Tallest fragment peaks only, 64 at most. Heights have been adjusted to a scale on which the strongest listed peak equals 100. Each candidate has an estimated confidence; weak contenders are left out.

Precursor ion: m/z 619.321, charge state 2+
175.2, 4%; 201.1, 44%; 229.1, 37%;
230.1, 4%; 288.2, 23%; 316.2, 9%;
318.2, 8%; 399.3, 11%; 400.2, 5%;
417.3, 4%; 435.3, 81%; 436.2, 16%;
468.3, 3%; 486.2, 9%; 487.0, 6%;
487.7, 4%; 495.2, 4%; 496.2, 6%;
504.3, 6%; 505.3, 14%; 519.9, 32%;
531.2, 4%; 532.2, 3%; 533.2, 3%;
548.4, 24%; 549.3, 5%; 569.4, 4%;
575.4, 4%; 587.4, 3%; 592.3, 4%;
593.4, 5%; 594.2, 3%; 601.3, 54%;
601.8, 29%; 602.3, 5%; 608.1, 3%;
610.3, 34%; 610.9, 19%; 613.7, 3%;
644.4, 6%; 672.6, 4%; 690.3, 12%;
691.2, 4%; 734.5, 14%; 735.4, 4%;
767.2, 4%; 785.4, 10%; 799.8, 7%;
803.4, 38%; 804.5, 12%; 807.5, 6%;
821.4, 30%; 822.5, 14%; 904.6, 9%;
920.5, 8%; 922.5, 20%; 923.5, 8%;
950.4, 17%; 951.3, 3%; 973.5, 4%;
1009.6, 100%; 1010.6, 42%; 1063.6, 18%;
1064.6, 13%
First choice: DISTSDAIFIR
Posterior probability: 0.99
Elemental formula: C54H88N14O19
Calculated mass: 1236.6350 Da
Intensity explained: 78%
Protein match: 4-hydroxy-3-methylbut-2-en-1-yl diphosphate synthase (ferredoxin), chloroplastic (AB1Y20_000361, A0AB34K8B9)
Protein positions: 441-451
Species: Prymnesium parvum
Observed mass: 1236.627 Da
Fragment ions: y1+ 175.2 | y3+ 435.3 | y4+ 548.4 | y6+ 734.5 | y7+ 821.4 | y8+ 922.5 | y9+ 1009.6 | y9++ 505.3 | b2+ 229.1 | b3+ 316.2 | b5+ 504.3 | b7+ 690.3 | b8+ 803.4 | b9+ 950.4 | b10+ 1063.6 | y8-H2O+ 904.6 | b4-H2O+ 399.3 | b5-H2O+ 486.2 | b6-H2O+ 601.3 | b8-H2O+ 785.4 | a2+ 201.1 | y2+ or a3+ 288.2 | parent-H2O++ 610.3 | y3+ iso1 436.2 | y4+ iso1 549.3 | b7+ iso1 691.2 | y6+ iso1 735.4 | b8+ iso1 804.5 | y7+ iso1 822.5 | y8+ iso1 923.5 | b9+ iso1 951.3 | y9+ iso1 1010.6 | b10+ iso1 1064.6

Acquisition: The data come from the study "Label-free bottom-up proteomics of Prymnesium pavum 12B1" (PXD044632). Origin (species): Prymnesium parvum. The sample: strain: 12B1; material: lyophilized cell pellet; extract: tryptic peptides (urea/SDS lysate). Digestion was done with trypsin. Acquisition details: instrument Orbitrap Fusion, fragmentation CID. Fragments were measured at unit resolution, so match them within 0.5 m/z.